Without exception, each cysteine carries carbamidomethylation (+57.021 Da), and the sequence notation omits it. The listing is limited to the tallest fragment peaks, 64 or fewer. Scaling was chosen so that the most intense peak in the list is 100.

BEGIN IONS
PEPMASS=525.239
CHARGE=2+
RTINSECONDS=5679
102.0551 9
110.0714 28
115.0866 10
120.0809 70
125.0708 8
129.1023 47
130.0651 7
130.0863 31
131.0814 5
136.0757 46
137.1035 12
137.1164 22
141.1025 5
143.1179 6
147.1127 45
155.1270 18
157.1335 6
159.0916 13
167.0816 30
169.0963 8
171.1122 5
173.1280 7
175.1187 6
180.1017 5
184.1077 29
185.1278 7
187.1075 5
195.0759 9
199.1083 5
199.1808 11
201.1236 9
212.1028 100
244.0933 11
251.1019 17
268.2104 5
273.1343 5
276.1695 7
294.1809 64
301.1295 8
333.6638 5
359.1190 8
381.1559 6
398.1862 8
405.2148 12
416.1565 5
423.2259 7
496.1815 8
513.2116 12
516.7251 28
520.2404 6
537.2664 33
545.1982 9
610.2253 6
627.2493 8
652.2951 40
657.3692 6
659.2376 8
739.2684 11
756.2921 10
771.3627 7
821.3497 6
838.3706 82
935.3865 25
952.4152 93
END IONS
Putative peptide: PNWDNEFK - highly likely
Molecular formula: C48H64N12O15
Intensity explained: 73%
Bond coverage: 7 of 7
Explained peaks: 102.0551: imm E, 120.0809: imm F, 129.1023: y1-H2O, 130.0863: y1-NH3, 147.1127: y1, 159.0916: imm W, 184.1077: a2, 195.0759: b2-NH3, 212.1028: b2, 244.0933: internal-NE, 273.1343: internal-NW-CO, 276.1695: y2-H2O, 294.1809: y2, 301.1295: internal-NW, 359.1190: internal-DNE, 381.1559: b3-NH3, 398.1862: b3, 405.2148: y3-H2O, 416.1565: internal-NWD, 423.2259: y3, 496.1815: b4-NH3, 513.2116: b4, 516.7251: precursor-NH3^2, 520.2404: y4-NH3, 537.2664: y4, 545.1982: internal-WDNE, 610.2253: b5-NH3, 627.2493: b5, 652.2951: y5, 739.2684: b6-NH3, 756.2921: b6, 821.3497: y6-NH3, 838.3706: y6, 935.3865: y7-NH3, 952.4152: y7

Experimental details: This one is from Homo sapiens. Digested with trypsin. The spectra were recorded with HCD fragmentation.